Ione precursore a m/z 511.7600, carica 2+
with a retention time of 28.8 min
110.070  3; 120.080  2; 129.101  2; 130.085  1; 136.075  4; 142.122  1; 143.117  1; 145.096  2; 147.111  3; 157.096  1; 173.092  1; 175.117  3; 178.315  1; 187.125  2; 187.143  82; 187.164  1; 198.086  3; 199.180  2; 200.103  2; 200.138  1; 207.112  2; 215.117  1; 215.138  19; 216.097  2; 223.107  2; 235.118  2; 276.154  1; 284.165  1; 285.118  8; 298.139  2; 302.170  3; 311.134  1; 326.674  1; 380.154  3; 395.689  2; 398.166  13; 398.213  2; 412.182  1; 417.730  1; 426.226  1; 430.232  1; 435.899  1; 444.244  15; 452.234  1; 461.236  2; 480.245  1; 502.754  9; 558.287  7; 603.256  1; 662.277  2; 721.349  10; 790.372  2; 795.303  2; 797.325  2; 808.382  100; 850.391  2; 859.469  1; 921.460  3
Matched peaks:
- y1 +K, 147.111
- y2 +E, 276.154
- y4 +PA, 444.244
- y5 +N, 558.287
- y6 +Y, 721.349
- y7 +S, 808.382
- y8 +L, 921.460
- y8^2, 461.236
- b2 +TL, 215.138
- b3 +S, 302.170
- y1-18, 129.101
- y1-17, 130.085
- y7-18, 790.372
- y7-18^2, 395.689
- y8-18^2, 452.234
- a2, 187.143
- precursor-18^2, 502.754
- int(PAE), 298.139
- int(NPAE), 412.182
- Y immonium, 136.075
Proposed peptides:
1) TLSYNPAEK	99%
Modifications: none
Formula: C45H71N11O16
Error: -2.5 ppm
Share of listed intensity explained: 77%
Bond coverage: 7 of 8
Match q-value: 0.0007
Precursor neutral mass: 1021.505 Da
Residues whose order the peaks leave open: P6-A7

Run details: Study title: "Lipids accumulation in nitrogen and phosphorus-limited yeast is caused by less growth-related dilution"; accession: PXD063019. Species in the dataset: Yarrowia lipolytica and Rhodotorula toruloides. Proteins were cut into peptides with trypsin. Fragmented using HCD.